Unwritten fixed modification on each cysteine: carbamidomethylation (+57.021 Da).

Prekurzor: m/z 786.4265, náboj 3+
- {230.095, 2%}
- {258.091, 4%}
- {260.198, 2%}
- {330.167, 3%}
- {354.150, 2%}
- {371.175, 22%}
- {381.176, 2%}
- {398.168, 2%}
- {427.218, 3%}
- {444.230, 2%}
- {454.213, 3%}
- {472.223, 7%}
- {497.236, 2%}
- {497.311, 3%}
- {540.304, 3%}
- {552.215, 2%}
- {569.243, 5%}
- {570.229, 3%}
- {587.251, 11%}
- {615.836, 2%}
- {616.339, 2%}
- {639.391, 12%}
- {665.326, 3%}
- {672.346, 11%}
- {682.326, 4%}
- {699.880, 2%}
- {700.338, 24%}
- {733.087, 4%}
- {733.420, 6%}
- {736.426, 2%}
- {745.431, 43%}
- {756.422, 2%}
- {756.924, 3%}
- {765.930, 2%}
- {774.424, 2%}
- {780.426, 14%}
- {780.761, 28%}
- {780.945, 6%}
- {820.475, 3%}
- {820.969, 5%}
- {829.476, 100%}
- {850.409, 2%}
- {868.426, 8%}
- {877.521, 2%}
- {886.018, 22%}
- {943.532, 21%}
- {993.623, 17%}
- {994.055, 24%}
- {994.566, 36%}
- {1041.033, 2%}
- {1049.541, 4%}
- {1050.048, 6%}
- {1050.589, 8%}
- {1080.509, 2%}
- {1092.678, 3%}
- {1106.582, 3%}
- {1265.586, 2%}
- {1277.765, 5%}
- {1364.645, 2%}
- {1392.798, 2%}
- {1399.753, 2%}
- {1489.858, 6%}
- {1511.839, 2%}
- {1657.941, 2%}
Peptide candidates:
#1 CPLTDLPAPN[+0.9840]GQVPQRPALAIK - 99%
Mods: deamidation on N10
Explained intensity: 84%
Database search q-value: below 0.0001
Protein match: Putative lipoprotein YerB (yerB, A0A0D8FX20)
Position in protein: 78-99
Residues whose order the peaks leave open: G11-Q12, P14-A20, I21-K22
Fragment ions: 230.095 [a2], 258.091 [b2], 260.198 [y2], 330.167 [internal LTD], 371.175 [b3], 381.176 [internal PAPN[+0.9840]], 398.168 [internal PN[+0.9840]GQ], 427.218 [internal PLTD], 444.230 [a4], 454.213 [b4-18], 472.223 [b4], 497.236 [internal PN[+0.9840]GQV], 497.311 [y9^2+], 540.304 [internal PLTDL], 569.243 [b5-18], 587.251 [b5], 639.391 [y12^2+], 682.326 [b6-18], 700.338 [b6], 733.087 [y21^3+], 733.420 [y21^3+ iso1], 745.431 [y14^2+], 780.426 [precursor-18^3+], 780.761 [precursor-17^3+], 780.945 [y15^2+], 820.969 [y16-17^2+], 829.476 [y16^2+], 850.409 [b8-18], 868.426 [b8], 886.018 [y17^2+], 943.532 [y18^2+], 993.623 [y9], 994.055 [y19^2+], 1041.033 [b20-17^2+], 1049.541 [b20^2+], 1050.048 [b20^2+ iso1], 1050.589 [y20^2+], 1080.509 [b10], 1265.586 [b12], 1277.765 [y12], 1364.645 [b13], 1392.798 [y13], 1489.858 [y14], 1657.941 [y16]

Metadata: The sample was taken from Ferrimicrobium acidiphilum DSM 19497. Recorded for this sample: strain: DSM 19497; material: cells. Enzymatic digestion was performed using trypsin. These are HCD spectra acquired on Orbitrap Fusion.